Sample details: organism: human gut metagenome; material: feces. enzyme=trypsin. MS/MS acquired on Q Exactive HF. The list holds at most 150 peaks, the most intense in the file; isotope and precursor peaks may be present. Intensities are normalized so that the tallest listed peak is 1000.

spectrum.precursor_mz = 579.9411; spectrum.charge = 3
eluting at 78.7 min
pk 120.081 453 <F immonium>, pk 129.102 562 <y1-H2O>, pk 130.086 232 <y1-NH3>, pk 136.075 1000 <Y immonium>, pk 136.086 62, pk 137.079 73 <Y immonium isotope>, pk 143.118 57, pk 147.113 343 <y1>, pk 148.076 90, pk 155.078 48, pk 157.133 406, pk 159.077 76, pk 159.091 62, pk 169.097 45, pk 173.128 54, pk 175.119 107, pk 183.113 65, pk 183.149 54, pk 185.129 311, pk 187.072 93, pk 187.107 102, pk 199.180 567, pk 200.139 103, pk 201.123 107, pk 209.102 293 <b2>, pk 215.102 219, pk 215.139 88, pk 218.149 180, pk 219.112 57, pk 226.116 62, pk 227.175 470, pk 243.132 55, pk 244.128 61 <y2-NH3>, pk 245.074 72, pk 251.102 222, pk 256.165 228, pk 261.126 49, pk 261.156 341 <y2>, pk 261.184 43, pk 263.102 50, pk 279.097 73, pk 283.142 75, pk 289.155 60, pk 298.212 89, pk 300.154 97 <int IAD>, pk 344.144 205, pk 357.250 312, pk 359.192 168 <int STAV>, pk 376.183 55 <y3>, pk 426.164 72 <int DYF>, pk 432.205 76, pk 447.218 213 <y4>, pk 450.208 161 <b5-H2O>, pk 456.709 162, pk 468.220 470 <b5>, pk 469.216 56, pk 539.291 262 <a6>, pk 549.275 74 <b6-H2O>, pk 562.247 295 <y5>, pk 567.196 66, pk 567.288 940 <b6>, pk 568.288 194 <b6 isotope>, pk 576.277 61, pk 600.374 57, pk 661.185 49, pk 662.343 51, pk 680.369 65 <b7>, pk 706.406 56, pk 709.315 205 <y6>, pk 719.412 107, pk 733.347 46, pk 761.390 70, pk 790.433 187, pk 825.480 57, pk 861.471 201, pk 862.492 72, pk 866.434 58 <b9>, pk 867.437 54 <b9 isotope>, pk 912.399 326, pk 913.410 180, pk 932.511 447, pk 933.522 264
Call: HASTAVIADYFDADNK
Reliability: 99%
PTMs: none
Chemical formula: C76H112N20O27
Theoretical neutral mass: 1736.8006 Da
Share of listed intensity explained: 47%
Cleavages seen: 11 of 15
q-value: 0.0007
Observed mass: 1736.801 Da
Stretches of unproven order: H1-A2, S3-A5, A8-D9